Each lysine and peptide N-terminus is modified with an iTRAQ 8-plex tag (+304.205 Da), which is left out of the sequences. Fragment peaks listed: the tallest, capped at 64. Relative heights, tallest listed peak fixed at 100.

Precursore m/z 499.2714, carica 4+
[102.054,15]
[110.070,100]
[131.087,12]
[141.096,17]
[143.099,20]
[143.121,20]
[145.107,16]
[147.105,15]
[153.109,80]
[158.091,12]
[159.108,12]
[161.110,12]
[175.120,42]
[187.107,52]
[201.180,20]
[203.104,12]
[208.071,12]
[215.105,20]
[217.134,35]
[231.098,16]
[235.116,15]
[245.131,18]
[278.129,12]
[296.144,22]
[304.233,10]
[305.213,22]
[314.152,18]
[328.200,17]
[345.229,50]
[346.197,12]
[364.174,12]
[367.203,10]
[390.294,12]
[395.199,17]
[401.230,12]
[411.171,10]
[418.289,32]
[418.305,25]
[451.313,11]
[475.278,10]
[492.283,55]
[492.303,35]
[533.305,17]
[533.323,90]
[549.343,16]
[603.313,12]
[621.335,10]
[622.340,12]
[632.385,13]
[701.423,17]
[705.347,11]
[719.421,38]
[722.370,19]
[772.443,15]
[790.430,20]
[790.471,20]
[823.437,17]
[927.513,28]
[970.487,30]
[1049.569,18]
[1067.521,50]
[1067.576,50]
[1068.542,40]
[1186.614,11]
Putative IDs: {"LDVSAHPFTTEFGIR": "firm, 99%"}
PTMs: only the fixed ones | Molecular formula: C84[13C]7H140N23[15N]O26 | Monoisotopic mass: 1993.0576 Da | Error: -0.5 ppm | Bonds covered: 13 of 14 | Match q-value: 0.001 | Protein match: Metal-dependent carboxypeptidase (TEU_02665, A0A097QS83) | Precursor neutral mass: 1993.056 Da | Residues the ladder does not order: G13-I14
Assignments: 175.120 -> y1 | 345.229 -> y3 | 492.283 -> y4 | 621.335 -> y5 | 722.370 -> y6 | 823.437 -> y7 | 970.487 -> y8 | 1067.576 -> y9 | 418.289 -> b1 | 533.323 -> b2 | 632.385 -> b3 | 719.421 -> b4 | 790.471 -> b5 | 927.513 -> b6 | 158.091 -> y1-NH3 | 328.200 -> y3-NH3 | 475.278 -> y4-NH3 | 603.313 -> y5-H2O | 705.347 -> y6-NH3 | 1049.569 -> y9-H2O | 1186.614 -> y10-H2O | 701.423 -> b4-H2O | 772.443 -> b5-H2O | 390.294 -> a1 | 187.107 -> int VS | 203.104 -> int TT | 215.105 -> int DV | 217.134 -> int PF-CO | 231.098 -> int TE | 235.116 -> int HP | 245.131 -> int PF | 395.199 -> int VSAH | 102.054 -> imm. E | 110.070 -> imm. H | 305.213 -> tag ion

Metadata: The biological material was derived from Thermococcus eurythermalis. Experimental condition: strain: A501; material: cells; medium: Thermococcales rich medium; time: mid-exponential phase; mixed conditions: pH 4, pH 7 (control), pH 9; genome: CP008887-CP008888. Proteins were digested with trypsin. For these measurements the instrument was TripleTOF 5600.